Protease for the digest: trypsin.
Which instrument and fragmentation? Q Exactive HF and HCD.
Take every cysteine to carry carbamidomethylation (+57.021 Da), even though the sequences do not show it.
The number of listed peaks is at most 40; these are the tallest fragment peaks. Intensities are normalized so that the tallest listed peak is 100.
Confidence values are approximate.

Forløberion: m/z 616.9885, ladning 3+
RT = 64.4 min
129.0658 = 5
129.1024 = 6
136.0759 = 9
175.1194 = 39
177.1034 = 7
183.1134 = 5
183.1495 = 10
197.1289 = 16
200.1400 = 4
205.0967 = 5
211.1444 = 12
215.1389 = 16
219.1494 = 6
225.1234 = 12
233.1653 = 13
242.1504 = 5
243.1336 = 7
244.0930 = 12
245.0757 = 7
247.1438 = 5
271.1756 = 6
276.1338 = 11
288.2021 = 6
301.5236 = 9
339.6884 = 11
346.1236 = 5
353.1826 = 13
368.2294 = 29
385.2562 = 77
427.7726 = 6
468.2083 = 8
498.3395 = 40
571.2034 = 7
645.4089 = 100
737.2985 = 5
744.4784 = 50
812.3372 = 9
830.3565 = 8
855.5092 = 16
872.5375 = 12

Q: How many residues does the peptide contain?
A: It has 16 residues.

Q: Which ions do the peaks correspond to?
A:
y5: 645.4089
y3: 385.2562
y6: 744.4784
y4: 498.3395
y1: 175.1194
y3-NH3: 368.2294
a2: 215.1389
y7-NH3: 855.5092
b3-H2O: 353.1826
y7: 872.5375
int QD: 244.0930
int IP: 211.1444
b2-H2O: 225.1234
int FQ: 276.1338
int IP-CO: 183.1495
b8-H2O: 812.3372
b4-H2O: 468.2083
b8: 830.3565
b2: 243.1336
int DE: 245.0757
int GF-CO: 177.1034
int VF-CO: 219.1494
y2-NH3: 271.1756
y2: 288.2021
int DET: 346.1236
int VF: 247.1438
int GF: 205.0967
int LQ: 242.1504

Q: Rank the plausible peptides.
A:
- ELQDETGGFQVFIPLR - near certain, 99%

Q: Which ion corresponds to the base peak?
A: m/z 645.4089 is y5: the last 5 residues (FIPLR), charge 1+.

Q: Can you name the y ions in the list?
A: y1, y2, y3, y4, y5, y6 and y7.